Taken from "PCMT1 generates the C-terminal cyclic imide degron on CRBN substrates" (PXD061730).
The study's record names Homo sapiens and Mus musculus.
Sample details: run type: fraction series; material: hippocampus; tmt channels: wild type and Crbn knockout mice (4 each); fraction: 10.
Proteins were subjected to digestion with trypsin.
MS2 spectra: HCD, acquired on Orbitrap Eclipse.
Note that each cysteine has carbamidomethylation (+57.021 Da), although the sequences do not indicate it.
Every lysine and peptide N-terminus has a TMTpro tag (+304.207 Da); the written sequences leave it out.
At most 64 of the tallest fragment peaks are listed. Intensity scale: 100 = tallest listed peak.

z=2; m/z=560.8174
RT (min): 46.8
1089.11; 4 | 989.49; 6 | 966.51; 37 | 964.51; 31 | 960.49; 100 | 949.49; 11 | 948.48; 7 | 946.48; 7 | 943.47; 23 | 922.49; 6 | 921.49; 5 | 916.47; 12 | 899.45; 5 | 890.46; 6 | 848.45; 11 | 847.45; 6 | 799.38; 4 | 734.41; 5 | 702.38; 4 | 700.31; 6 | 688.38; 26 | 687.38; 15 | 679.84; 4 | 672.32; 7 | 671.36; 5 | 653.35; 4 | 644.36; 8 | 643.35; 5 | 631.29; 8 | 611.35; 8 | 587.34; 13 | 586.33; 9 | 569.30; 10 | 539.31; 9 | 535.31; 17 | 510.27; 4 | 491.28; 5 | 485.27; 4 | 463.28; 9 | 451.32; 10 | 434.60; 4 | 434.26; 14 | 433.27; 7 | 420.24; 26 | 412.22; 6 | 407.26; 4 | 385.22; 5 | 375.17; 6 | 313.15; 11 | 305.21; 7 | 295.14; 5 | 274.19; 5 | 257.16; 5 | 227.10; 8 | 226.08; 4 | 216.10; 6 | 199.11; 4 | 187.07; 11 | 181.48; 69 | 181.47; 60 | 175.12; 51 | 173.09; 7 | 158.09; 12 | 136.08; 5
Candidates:
  ETPTNVR (prob. 80%)
Fragment assignments: y1 175.12 | b2 535.31 | y6 687.38 | b1 434.26 | y1-17 158.09 | y5-17 569.30 | y5 586.33 | intact tag 305.21 | b5 847.45 | y2 274.19 | y2-17 257.16